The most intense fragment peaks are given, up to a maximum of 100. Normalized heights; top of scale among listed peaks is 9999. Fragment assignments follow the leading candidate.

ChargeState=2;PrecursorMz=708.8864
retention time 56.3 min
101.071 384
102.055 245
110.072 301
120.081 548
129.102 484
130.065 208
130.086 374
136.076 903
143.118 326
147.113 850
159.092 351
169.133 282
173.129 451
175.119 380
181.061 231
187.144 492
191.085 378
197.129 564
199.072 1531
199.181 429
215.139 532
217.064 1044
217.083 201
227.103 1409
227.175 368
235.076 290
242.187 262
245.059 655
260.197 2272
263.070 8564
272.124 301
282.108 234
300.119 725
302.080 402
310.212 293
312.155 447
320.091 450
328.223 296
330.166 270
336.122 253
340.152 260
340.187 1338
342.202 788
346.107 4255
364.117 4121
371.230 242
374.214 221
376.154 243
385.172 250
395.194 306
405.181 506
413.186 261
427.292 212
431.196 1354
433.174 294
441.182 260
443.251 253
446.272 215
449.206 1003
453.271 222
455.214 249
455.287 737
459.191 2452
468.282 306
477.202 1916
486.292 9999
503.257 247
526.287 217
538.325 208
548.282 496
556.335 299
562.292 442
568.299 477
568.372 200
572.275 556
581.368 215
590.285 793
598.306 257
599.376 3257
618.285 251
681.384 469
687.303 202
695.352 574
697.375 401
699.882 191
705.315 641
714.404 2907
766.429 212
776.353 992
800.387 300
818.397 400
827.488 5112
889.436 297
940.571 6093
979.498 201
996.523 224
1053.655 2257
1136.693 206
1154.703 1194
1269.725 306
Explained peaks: y1 (147.113), y2 (260.197), y4 (486.292), y5 (599.376), y6 (714.404), y7 (827.488), y8 (940.571), y9 (1053.655), y10 (1154.703), y11 (1269.725), b2 (263.070), b3 (364.117), b4 (477.202), b5 (590.285), b7 (818.397), y1-H2O (129.102), y1-NH3 (130.086), y2-H2O (242.187), y3-H2O (371.230), y4-H2O (468.282), y5-H2O (581.368), y6-NH3 (697.375), y10-H2O (1136.693), b2-CH4SO (199.072), b2-H2O (245.059), b3-CH4SO (300.119), b3-H2O (346.107), b4-H2O (459.191), b5-CH4SO (526.287), b5-H2O (572.275), b7-H2O (800.387), a2 (235.076), a3 (336.122), a4 (449.206), a5 (562.292), p-H2O 2+ (699.882), internal-TI-CO (187.144), internal-TI-H2O (197.129), internal-II-CO (199.181), internal-TI (215.139), internal-DT (217.083), internal-PE (227.103), internal-II (227.175), internal-TII-H2O (310.212), internal-DTI-H2O (312.155), internal-TII (328.223), internal-DTI (330.166), internal-IPE (340.187), internal-ILD (342.202), internal-DTII (443.251), internal-IPEI (453.271), internal-DIPE (455.214), internal-IILD (455.287), immonium E (102.055)
Likeliest peptide: M[Oxidation]DTIILDIPEIK (confidence 99%)
Mods: oxidation on M1 | Molecular formula: C63H109N13O21S | Monoisotopic mass: 1415.7582 Da | Precursor mass error: +0.1 ppm | Bond coverage: 10 of 11 | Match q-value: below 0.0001 | Species: Cupriavidus necator | Precursor neutral mass: 1415.758 Da

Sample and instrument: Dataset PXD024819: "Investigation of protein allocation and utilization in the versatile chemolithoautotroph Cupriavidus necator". Sample source (organism): Cupriavidus necator H16. Conditions of this sample: strain: H16 (DSM 428); genome: GCA_000009285.2; material: whole cells; setting: chemostat steady state; medium: minimal medium, ammonium limitation (fructose carbon source); dilution rate: 0.25 per hour. The digesting enzyme was trypsin. The peptide ions were fragmented by HCD; the mass spectrometer was Q Exactive HF.